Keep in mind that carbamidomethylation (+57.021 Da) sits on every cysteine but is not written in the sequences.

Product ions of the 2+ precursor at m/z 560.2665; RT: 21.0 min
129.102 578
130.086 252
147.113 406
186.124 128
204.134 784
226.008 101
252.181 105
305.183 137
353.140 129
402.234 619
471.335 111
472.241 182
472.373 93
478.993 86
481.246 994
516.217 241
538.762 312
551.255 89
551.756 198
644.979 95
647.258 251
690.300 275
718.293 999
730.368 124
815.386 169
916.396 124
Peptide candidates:
#1 (carb)-DSRNMAPTGK (prob. 90%)
PTMs: carbamylation on the N-terminus | Molecular formula: C43H74N16O17S | Theoretical neutral mass: 1118.5139 Da | Precursor mass error: +4.1 ppm | Share of listed intensity explained: 83% | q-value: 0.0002 | Protein: Eukaryotic translation initiation factor 4 gamma 3 isoform X1 (LOC113495640, A0A7E5VPR5) | Protein positions: 943-952 | Protein's organism: Trichoplusia ni | Neutral mass: 1118.518 Da | Residues the ladder does not order: S2-N4
Labelled peaks: 129.102 y1-H2O, 130.086 y1-NH3, 147.113 y1, 186.124 y2-H2O, 204.134 y2, 305.183 y3, 402.234 y4, 472.241 y9-H2O^2+, 481.246 y9^2+, 516.217 b4, 551.255 precursor-H2O^2+, 551.756 precursor-NH3^2+, 647.258 b5, 690.300 a6, 718.293 b6, 916.396 b8

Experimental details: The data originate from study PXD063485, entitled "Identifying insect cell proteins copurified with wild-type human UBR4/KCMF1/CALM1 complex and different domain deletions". Sample from Trichoplusia ni. Sample details: strain: High Five cells; material: purified recombinant human UBR4/KCMF1/CALM1 complex with copurified insect proteins; extract: HisTrap affinity and size-exclusion purification. The protein sample was treated with trypsin for digestion. Fragmentation by HCD; spectra measured on Orbitrap Exploris 480.